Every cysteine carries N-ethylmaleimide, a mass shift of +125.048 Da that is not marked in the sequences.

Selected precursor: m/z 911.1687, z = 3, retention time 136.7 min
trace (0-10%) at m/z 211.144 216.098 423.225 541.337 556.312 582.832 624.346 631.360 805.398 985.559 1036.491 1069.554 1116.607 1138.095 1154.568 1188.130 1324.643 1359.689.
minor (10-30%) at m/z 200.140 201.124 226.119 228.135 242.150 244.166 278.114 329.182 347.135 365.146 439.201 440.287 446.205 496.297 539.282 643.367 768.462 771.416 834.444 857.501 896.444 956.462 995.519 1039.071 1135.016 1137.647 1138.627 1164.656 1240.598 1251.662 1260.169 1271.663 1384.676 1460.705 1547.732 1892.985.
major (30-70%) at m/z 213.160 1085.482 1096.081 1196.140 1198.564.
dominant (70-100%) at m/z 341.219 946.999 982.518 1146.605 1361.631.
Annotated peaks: 496.297 = y_5; 643.367 = y_6 +F; 857.501 = y_8 +TL; 985.559 = y_9 +Q; 1116.607 = y_10 +M; 1359.689 = y_12 +DQ; 834.444 = y_15++ +ATK[+8.0142]; 1892.985 = y_17 +PQ; 946.999 = y_17++; 982.518 = y_18++ +A; 1096.081 = y_20++ +NI; 1146.605 = y_21++ +T; 1196.140 = y_22++ +V; 1260.169 = y_23++ +Q; 213.160 = b_2 +VI; 341.219 = b_3 +Q; 440.287 = b_4 +V; 541.337 = b_5 +T; 768.462 = b_7 +NI; 1251.662 = b_23-H2O++; 200.140 = internal-QV-CO; 201.124 = internal-VT; 216.098 = internal-TN; 226.119 = internal-PQ; 228.135 = internal-QV; 242.150 = internal-IQ; 329.182 = internal-QVT
ID: VIQVTNIAPQATK[+8.0142]DQMQTLFGNIGK[+8.0142]
Match confidence: 99%
Not ruled out: none in contention
Calculated mass: 2730.4709 Da
Precursor error: +4.9 ppm
Matched intensity: 54%
Bond coverage: 13 of 24
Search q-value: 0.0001
Protein's organism: Drosophila melanogaster
Order not shown by the fragments: V1-I2, N6-I7, P9-Q10, A11-K13, D14-Q15, T18-L19, G21-K25

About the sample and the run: Origin (species): Drosophila melanogaster. Experimental condition: strain: S2R+; material: cells; silac mix: Hakai knockdown (heavy) vs lacZ control knockdown (light), forward. The proteins underwent trypsin digestion. Acquisition: HCD on Q Exactive Plus.